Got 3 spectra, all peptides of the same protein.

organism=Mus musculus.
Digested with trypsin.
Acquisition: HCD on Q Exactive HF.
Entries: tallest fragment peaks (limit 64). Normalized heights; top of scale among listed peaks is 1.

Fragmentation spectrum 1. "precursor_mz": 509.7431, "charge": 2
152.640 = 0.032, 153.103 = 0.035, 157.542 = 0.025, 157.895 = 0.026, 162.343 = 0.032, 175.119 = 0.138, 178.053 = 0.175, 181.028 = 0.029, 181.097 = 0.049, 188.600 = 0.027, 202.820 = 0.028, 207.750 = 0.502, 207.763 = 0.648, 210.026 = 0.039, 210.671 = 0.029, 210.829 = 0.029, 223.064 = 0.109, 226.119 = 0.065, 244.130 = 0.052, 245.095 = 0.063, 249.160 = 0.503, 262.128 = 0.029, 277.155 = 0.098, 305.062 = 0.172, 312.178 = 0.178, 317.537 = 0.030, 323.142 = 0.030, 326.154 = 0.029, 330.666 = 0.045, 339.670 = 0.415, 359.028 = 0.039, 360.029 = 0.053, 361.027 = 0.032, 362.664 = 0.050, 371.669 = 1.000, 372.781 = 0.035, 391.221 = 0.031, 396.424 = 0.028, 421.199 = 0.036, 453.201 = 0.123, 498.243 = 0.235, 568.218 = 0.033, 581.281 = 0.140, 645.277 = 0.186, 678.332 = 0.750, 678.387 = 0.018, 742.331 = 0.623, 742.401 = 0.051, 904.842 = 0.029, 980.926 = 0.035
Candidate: IYPM[Oxidation]GEHR
Match confidence: 0.99
What each peak is: 175.119 is y1+, 312.178 is y2+, 498.243 is y4+, 645.277 is y5+, 323.142 is y5++, 742.331 is y6+, 371.669 is y6++, 453.201 is y7++, 277.155 is b2+, 581.281 is y5-CH4SO+, 678.332 is y6-CH4SO+, 339.670 is y6-CH4SO++, 362.664 is y6-H2O++, 421.199 is y7-CH4SO++, 249.160 is a2+, 245.095 is internal PM[Oxidation], 568.218 is internal PM[Oxidation]GEH

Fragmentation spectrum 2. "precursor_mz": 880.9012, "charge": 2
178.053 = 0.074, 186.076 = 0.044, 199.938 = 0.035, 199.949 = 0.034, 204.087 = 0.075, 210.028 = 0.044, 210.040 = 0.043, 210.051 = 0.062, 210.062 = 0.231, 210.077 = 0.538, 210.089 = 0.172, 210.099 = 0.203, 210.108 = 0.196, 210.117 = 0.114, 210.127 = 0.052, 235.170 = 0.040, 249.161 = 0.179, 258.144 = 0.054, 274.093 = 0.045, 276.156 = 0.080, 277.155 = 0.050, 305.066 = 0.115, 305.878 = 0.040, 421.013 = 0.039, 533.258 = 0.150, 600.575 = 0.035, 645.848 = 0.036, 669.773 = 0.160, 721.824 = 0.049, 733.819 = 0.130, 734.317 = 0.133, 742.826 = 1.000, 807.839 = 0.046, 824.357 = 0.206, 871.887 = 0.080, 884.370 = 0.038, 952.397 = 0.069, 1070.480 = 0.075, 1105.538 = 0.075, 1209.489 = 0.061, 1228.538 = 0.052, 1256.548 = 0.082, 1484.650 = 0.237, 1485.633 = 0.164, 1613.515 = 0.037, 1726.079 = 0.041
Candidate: IYPMGEHREDAGEEK
Match confidence: 0.99
What each peak is: 276.156 is y2+, 533.258 is y5+, 1070.480 is y9+, 1256.548 is y11+, 1484.650 is y13+, 742.826 is y13++, 824.357 is y14++, 277.155 is b2+, 1228.538 is b10+, 1485.633 is b13+, 807.839 is b14++, 258.144 is y2-H2O+, 733.819 is y13-H2O++, 734.317 is b13-H2O++, 249.161 is a2+, 871.887 is parent-H2O++

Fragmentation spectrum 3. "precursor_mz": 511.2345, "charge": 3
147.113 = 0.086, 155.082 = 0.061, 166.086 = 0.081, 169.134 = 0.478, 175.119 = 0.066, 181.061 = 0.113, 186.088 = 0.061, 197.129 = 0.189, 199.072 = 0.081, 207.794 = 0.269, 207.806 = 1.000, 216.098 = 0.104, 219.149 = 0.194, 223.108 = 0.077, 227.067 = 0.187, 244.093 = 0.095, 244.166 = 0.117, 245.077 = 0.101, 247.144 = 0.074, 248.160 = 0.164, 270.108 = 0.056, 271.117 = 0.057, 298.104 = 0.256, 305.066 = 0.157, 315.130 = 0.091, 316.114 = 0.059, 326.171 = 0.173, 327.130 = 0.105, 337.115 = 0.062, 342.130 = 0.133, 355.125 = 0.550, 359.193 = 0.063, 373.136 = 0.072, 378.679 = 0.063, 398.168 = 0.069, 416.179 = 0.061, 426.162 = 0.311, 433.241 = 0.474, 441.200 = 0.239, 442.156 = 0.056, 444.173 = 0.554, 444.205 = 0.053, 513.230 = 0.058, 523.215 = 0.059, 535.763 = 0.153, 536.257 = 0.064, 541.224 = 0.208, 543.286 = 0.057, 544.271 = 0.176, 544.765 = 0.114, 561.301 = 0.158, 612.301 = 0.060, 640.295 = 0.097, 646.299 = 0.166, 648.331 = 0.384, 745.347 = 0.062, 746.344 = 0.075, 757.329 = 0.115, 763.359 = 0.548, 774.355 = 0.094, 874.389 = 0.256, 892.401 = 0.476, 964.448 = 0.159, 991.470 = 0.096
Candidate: EDAGAPVEDSQGQTK
Match confidence: 0.99
What each peak is: 147.113 is y1+, 248.160 is y2+, 433.241 is y4+, 561.301 is y5+, 648.331 is y6+, 763.359 is y7+, 892.401 is y8+, 991.470 is y9+, 544.765 is y10++, 245.077 is b2+, 316.114 is b3+, 373.136 is b4+, 444.173 is b5+, 541.224 is b6+, 640.295 is b7+, 359.193 is y3-NH3+, 543.286 is y5-H2O+, 544.271 is y5-NH3+, 745.347 is y7-H2O+, 874.389 is y8-H2O+, 535.763 is y10-H2O++, 536.257 is y10-NH3++, 227.067 is b2-H2O+, 298.104 is b3-H2O+, 355.125 is b4-H2O+, 426.162 is b5-H2O+, 523.215 is b6-H2O+, 416.179 is a5+, 513.230 is a6+, 612.301 is a7+, 169.134 is internal PV-CO, 186.088 is internal QG, 197.129 is internal PV, 216.098 is internal SQ, 244.093 is internal DAG, 315.130 is internal DAGA, 326.171 is internal PVE, 441.200 is internal PVED

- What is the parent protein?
  Secretogranin-1 (Chgb, P16014).

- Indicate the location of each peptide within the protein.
  EDAGAPVEDSQGQTK (102-116), IYPMGEHR (170-177), IYPMGEHREDAGEEK (170-184).

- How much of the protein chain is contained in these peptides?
  30 of 677 residues covered (4%).